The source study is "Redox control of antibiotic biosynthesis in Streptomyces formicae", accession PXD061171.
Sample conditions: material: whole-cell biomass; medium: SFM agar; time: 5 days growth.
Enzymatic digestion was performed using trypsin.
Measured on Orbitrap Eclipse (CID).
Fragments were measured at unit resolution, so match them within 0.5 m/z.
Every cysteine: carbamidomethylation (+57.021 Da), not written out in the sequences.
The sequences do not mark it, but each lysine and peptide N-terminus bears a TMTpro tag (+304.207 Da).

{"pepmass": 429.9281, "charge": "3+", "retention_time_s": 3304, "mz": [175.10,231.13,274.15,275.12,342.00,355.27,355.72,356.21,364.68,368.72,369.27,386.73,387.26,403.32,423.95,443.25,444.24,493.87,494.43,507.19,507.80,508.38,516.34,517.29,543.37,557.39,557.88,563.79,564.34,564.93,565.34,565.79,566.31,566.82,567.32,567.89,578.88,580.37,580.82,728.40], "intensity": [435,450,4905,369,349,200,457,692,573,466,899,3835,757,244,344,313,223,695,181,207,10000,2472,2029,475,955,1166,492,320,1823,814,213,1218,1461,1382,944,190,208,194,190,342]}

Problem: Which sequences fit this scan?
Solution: RVPDLEVR 0.99

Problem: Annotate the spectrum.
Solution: {"y1": 175.10, "y2": 274.15, "y3": 403.32, "y4": 516.34, "y6": 728.40, "y6(2+)": 364.68, "b1(2+)": 231.13, "b4(2+)": 386.73, "b5(2+)": 443.25, "b6(2+)": 507.80, "b7(2+)": 557.39, "b2-NH3": 543.37, "y4 isotope": 517.29}